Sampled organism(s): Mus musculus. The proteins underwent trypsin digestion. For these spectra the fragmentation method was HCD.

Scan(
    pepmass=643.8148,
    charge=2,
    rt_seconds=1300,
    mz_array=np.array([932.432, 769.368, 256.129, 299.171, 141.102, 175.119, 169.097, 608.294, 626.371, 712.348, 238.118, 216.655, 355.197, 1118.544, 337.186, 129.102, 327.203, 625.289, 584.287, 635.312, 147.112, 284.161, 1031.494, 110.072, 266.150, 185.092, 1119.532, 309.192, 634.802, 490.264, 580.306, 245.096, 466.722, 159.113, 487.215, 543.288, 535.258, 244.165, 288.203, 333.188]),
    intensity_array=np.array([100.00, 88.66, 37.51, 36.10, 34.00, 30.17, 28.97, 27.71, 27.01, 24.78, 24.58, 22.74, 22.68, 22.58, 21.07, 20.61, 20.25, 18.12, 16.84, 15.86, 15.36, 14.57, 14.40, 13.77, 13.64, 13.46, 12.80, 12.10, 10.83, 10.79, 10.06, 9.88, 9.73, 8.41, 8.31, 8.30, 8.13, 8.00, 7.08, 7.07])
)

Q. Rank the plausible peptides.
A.
1. APSVYGGAGGHGTR 99%

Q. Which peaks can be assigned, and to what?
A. 110.07 immonium H, 141.10 a2, 169.10 b2, 175.12 y1, 185.09 int. PS, 238.12 b3-H2O, 256.13 b3, 266.15 int. PSV-H2O, 284.16 int. PSV, 327.20 a4, 333.19 y3, 337.19 b4-H2O, 355.20 b4, 466.72 y10 2+, 584.29 y6, 608.29 y13 2+, 712.35 y8, 769.37 y9, 932.43 y10, 1031.49 y11

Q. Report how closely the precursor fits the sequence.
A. The theoretical m/z is 643.8154, which gives an error of -1.0 ppm.